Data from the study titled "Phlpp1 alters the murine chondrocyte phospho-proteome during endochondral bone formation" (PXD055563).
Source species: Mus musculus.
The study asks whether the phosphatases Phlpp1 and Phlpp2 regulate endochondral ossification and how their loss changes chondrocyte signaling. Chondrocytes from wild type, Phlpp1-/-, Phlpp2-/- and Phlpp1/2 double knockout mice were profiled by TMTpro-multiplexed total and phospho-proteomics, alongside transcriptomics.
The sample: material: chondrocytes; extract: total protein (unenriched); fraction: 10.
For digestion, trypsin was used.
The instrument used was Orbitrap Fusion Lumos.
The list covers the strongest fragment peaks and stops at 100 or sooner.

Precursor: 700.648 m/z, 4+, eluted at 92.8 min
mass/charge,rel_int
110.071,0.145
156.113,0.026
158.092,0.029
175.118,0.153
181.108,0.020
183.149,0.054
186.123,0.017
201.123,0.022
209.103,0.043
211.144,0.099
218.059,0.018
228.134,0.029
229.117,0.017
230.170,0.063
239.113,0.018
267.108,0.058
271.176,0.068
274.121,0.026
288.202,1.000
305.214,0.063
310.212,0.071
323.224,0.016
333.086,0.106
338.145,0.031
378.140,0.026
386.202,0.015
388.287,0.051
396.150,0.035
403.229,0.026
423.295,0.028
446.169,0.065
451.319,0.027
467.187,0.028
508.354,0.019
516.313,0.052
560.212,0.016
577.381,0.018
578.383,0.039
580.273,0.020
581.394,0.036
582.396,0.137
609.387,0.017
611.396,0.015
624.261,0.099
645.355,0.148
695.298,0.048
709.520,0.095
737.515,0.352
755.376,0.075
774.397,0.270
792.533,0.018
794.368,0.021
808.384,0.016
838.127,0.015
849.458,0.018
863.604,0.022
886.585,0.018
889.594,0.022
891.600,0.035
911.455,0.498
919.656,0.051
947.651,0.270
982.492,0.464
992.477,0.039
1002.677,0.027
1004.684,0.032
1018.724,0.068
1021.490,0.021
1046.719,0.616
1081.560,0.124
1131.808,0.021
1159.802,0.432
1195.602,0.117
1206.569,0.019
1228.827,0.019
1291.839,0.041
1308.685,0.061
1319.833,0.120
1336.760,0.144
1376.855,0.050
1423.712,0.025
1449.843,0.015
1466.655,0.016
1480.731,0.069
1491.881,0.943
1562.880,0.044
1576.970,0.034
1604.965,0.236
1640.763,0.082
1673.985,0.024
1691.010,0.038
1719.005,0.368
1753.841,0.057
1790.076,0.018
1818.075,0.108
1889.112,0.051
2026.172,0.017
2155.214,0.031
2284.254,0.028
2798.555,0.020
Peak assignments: 175.118 y1, 288.202 y2, 403.229 y3, 516.313 y4, 645.355 y5, 774.397 y6, 911.455 y7, 982.492 y8, 1081.560 y9, 1195.602 y10, 1308.685 y11, 1423.712 y12, 1480.731 y13, 1640.763 y14, 1753.841 y15, 737.515 b1, 947.651 b3, 1046.719 b4, 1159.802 b5, 1319.833 b6, 1376.855 b7, 1491.881 b8, 1604.965 b9, 1719.005 b10, 1818.075 b11, 1889.112 b12, 2026.172 b13, 2155.214 b14, 2284.254 b15, 838.127 b17^3, 158.092 y1-NH3, 271.176 y2-NH3, 386.202 y3-NH3, 709.520 a1, 919.656 a3, 1018.724 a4, 1131.808 a5, 1291.839 a6, 1576.970 a9, 1691.010 a10, 1790.076 a11, 181.108 int(AH-CO), 183.149 int(PL-CO), 201.123 int(DL-CO), 209.103 int(AH), 211.144 int(PL), 218.059 int(C(cam)G), 228.134 int(LN), 229.117 int(DL), 239.113 int(HE-CO), 267.108 int(HE), 274.121 int(LC(cam)), 310.212 int(PLV), 333.086 int(C(cam)GD), 338.145 int(AHE), 378.140 int(HEE-H2O), 396.150 int(HEE), 423.295 int(PLVL), 446.169 int(LC(cam)GD), 467.187 int(AHEE), 110.071 immonium H, 305.214 tag ion
ID: (tmtpro)-K(tmtpro)PLVLC(cam)GDLNVAHEEIDLR 99%
Calculated monoisotopic mass: 2798.5610 Da
Bond coverage: 17 of 18
Protein match: DNA repair nuclease/redox regulator APEX1 (Apex1, P28352)
Location: 202-220
Organism: Mus musculus